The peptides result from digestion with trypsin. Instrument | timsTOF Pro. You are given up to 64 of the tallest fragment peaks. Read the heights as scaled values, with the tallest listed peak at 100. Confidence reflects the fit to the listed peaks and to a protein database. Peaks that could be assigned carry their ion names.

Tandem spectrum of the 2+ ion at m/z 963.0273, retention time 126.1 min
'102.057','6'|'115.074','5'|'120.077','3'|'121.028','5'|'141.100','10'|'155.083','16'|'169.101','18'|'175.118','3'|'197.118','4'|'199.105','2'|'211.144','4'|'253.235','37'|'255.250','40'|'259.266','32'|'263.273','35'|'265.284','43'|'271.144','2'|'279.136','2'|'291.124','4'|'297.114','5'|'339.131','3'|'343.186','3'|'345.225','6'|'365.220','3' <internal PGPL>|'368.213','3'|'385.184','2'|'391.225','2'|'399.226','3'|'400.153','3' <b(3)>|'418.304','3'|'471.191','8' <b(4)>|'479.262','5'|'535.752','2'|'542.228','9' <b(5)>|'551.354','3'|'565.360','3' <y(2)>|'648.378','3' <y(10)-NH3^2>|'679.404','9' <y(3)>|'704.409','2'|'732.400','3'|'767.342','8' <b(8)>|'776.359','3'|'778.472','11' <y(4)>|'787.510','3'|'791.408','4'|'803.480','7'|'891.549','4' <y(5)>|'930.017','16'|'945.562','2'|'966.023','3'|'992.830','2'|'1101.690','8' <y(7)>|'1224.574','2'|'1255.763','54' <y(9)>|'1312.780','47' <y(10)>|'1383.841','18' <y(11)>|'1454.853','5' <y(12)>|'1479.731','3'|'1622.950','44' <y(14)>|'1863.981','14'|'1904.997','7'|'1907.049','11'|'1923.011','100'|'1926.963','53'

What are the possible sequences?
(ac)-MEPAAAGPGPLIVNNK(tmtpro), probability 99%